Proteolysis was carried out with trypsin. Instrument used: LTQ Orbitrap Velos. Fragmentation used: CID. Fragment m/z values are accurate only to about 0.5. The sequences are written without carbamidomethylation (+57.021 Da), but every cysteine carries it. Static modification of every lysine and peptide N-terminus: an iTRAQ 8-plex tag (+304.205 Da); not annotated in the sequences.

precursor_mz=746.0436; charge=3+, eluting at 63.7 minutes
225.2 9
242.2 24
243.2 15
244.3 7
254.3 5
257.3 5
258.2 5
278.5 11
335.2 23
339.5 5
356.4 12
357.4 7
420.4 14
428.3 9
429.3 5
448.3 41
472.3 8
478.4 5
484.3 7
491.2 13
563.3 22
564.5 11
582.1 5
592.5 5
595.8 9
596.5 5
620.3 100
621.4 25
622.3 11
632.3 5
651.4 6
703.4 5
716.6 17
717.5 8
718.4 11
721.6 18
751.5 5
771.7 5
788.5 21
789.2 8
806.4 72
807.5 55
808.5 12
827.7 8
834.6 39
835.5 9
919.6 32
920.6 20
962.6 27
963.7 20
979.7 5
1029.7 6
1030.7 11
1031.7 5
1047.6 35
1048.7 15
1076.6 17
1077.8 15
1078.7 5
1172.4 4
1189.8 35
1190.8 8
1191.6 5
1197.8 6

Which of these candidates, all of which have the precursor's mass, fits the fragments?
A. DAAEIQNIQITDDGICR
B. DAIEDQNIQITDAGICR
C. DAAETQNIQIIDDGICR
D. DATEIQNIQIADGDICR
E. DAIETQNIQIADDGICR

D: DATEIQNIQIADGDICR. Ion types: b and y; matched: 9 for A, 4 for B, 6 for C, 15 for D and 12 for E.

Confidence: almost certain, 99%
Assigned peaks: {"y2": 335.2, "b1": 420.4, "y3": 448.3, "b2": 491.2, "y4": 563.3, "a3": 564.5, "b3": 592.5, "y5": 620.3, "y5 iso1": 621.4, "b4-H2O": 703.4, "y6-NH3": 718.4, "b4": 721.6, "b11++": 751.5, "y7-H2O": 788.5, "y7": 806.4, "b5": 834.6, "b5 iso1": 835.5, "y8": 919.6, "y8 iso1": 920.6, "b6": 962.6, "b6 iso1": 963.7, "y9": 1047.6, "y9 iso1": 1048.7, "b7": 1076.6, "b8": 1189.8, "b8 iso1": 1190.8}